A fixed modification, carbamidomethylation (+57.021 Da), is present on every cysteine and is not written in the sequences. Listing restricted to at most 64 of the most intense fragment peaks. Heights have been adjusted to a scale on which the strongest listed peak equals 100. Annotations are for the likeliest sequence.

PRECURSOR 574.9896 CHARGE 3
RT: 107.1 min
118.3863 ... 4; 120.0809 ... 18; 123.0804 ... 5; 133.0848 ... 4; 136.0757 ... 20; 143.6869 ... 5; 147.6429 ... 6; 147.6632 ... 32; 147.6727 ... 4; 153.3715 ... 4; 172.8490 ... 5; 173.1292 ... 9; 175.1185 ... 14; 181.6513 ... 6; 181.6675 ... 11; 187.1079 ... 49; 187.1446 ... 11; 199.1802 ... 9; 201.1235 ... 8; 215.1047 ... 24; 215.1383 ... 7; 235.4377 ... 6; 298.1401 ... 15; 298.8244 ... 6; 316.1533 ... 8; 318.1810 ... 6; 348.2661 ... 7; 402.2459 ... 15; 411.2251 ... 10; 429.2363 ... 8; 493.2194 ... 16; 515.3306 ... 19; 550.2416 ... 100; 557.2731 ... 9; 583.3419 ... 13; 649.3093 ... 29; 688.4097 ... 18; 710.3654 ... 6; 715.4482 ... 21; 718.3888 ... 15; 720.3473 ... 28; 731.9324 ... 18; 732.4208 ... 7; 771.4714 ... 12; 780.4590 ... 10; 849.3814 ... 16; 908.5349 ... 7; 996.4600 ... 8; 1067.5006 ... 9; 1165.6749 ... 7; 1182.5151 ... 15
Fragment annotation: 175.12 (y1), 771.47 (y7), 908.53 (y8), 1165.67 (y11), 583.34 (y11^2+), 688.41 (y13^2+), 731.93 (y14^2+), 780.46 (y15^2+), 136.08 (Y immonium)
Candidate sequences:
1. YPSPISVAHAIDLLAR (confidence 0.90)
Modifications: none
Chemical formula: C79H127N21O22
Theoretical neutral mass: 1721.9465 Da
Precursor mass error: +0.3 ppm
Matched intensity: 17%
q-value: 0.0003
Protein: Ribonuclease VapC44 (vapC44, P9WF53)
Taxon: Mycobacterium tuberculosis
Measured neutral mass: 1721.947 Da
Stretches of unproven order: P4-I5, S6-A8, A10-A15
Likely also present: DVTIIDAFEAVGACSR, charge 3, m/z 575.28; its peaks: 215.10 (b2), 316.15 (b3), 429.24 (b4), 493.22 (y4), 550.24 (y5), 649.31 (y6), 720.35 (y7), 996.46 (y9), 1067.50 (y10)

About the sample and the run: organism=Mycobacterium tuberculosis H37Rv. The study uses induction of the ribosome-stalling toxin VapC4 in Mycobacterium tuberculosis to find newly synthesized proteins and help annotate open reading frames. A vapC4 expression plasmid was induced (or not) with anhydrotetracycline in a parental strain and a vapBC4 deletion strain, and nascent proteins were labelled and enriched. The digestion used trypsin. Acquired on Orbitrap Eclipse.